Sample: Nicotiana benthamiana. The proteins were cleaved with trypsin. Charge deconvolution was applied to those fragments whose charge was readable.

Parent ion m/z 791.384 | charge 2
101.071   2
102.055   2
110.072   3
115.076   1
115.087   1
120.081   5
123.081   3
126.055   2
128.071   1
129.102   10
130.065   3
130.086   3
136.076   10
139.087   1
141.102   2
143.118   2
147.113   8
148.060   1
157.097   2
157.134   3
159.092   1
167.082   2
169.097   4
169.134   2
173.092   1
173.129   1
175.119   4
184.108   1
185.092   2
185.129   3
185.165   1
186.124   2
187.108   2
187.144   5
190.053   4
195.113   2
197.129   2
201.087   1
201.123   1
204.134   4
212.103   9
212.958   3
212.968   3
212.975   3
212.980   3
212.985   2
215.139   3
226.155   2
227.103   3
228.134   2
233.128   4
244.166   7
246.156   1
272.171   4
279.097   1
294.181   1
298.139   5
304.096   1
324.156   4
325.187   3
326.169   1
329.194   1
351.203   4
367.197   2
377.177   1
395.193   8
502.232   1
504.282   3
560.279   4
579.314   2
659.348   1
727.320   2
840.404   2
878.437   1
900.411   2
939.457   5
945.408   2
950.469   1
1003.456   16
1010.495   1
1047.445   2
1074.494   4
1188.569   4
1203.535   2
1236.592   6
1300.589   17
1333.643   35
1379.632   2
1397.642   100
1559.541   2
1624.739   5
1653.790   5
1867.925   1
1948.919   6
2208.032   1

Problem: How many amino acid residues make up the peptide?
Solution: Number of residues: 15.

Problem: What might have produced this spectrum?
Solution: {"IAPPEAPSTGYM(ox)FGK": "almost certain, 99%"}

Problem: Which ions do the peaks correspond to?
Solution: E immonium 102.06, F immonium 120.08, y1-H2O+ 129.10, y1-NH3+ 130.09, Y immonium 136.08, int AP-CO 141.10, y1+ 147.11, int PS-CO 157.10, a2+ 157.13, int PS-H2O 167.08, int AP 169.10, int EA-CO 173.09, int PS 185.09, b2+ 185.13, y2-H2O+ 186.12, y2-NH3+ 187.11, int PP 195.11, int EA 201.09, y2+ 204.13, int PE 227.10, int PEA 298.14, int PPE 324.16, y3+ 351.20, int APPE 395.19, y9++ 502.23, b6+ 579.31, y9-CH4SO+ 939.46, y9+ 1003.46, y10-CH4SO+ 1010.50, y10+ 1074.49, y11+ 1203.54, y12-CH4SO+ 1236.59, y12+ 1300.59, y13-CH4SO+ 1333.64, y13-H2O+ 1379.63, y13+ 1397.64

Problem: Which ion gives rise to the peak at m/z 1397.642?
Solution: What appears at m/z 1397.642 is y13+, namely the last 13 residues (PPEAPSTGYMFGK), charge 1+.

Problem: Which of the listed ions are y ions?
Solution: y1, y2, y3, y9, y10, y11, y12 and y13.